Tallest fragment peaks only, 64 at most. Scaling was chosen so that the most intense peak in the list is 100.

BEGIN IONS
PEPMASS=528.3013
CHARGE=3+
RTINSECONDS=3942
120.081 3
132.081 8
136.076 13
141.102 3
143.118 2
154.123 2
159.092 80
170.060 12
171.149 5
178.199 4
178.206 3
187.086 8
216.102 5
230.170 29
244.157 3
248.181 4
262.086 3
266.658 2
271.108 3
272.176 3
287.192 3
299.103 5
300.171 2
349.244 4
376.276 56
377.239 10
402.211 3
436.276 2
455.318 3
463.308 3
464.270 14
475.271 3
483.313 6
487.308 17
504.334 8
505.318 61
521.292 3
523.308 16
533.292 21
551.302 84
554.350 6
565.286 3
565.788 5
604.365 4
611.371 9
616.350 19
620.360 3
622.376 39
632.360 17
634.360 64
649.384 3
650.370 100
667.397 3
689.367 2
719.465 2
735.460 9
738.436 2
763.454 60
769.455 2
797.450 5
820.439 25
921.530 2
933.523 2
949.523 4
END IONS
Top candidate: [TMT6plex]-FSSVLWEEK[TMT6plex]
How sure: 99%
Other contenders: n/a
Molecular formula: C69[13C]8H117N13[15N]2O20 | Monoisotopic mass: 1581.8808 Da | Error: +0.8 ppm | From protein: Dehydrogenase/reductase SDR family member 4 (Dhrs4, Q99LB2) | Position in protein: 220-228 | Organism: Mus musculus | Neutral mass: 1581.882 Da | Residues whose order the peaks leave open: none
Ions assigned: 650.370 (b4); 551.302 (b3); 159.092 (immonium W); 634.360 (y3); 505.318 (y2); 763.454 (b5); 376.276 (y1); 622.376 (a4); 230.170 (tag ion); 820.439 (y4); 533.292 (b3-H2O); 616.350 (y3-H2O); 632.360 (b4-H2O); 487.308 (y2-H2O); 523.308 (a3); 464.270 (b2); 377.239 (b1); 735.460 (a5); 349.244 (a1); 402.211 (y4-NH3++); 244.157 (y2-H2O++); 272.176 (internal-LW-CO); 120.081 (immonium F); 300.171 (internal-LW); 933.523 (y5); 436.276 (a2)

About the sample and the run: Source species: Mus musculus. The sample: run type: fraction series; material: liver; genotype: Hlcs floxed; time: 24 h fasted; tmt mix: eGFP-injected control and iCre-injected Hlcs liver knockout; fraction: 10. The peptides come from proteins digested with trypsin. Instrument: Orbitrap Fusion Lumos; fragmentation: HCD.